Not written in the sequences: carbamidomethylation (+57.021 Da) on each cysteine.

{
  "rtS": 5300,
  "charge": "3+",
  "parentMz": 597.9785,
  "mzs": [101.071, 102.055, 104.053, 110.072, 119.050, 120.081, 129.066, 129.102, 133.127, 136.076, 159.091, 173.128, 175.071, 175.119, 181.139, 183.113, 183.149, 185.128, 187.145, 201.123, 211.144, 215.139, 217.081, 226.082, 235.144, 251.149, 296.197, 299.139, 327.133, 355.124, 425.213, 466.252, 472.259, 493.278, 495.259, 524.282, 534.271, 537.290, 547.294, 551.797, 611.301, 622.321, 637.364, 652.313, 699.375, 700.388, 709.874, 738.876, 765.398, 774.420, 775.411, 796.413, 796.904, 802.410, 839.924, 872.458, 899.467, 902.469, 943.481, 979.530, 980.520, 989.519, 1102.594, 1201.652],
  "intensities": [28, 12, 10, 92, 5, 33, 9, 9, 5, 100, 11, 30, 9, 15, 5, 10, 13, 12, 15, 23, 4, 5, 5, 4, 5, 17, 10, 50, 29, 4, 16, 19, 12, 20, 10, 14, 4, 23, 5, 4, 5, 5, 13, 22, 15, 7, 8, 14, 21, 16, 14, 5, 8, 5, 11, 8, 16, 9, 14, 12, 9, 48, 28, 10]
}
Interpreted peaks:
175.12 → y1+ +R
425.21 → y3+ +SY
524.28 → y4+ +V
637.36 → y5+ +L
774.42 → y6+ +H
902.47 → y7+ +Q
989.52 → y8+ +S
495.26 → y8++
1102.59 → y9+ +I
551.80 → y9++
1201.65 → y10+ +V
796.41 → y14++
839.92 → y15++ +S
201.12 → b2+ +IS
183.11 → b2-H2O+
173.13 → a2+
175.07 → int SS
217.08 → int SE
251.15 → int HL
101.07 → Q immonium
102.06 → E immonium
110.07 → H immonium
136.08 → Y immonium
Peptide call: ISSSSEVISQHLVSYR
Certainty: 99%
Modified residues: none
Monoisotopic mass: 1790.9163 Da
Matched intensity: 51%
Bond coverage: 11 of 15
Protein's organism: Homo sapiens
Precursor neutral mass: 1790.914 Da

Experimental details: Sample origin: Homo sapiens. Recorded for this sample: material: cultured cells; method: SILAC triplex (light, medium, heavy), Q Exactive HCD DDA; mixed cell types: embryonic stem cells, embryonic stem cell-derived MSC, bone marrow-derived MSC; extract: chromatin-bound protein fraction; fraction: 8. Ion dissociation was performed by HCD.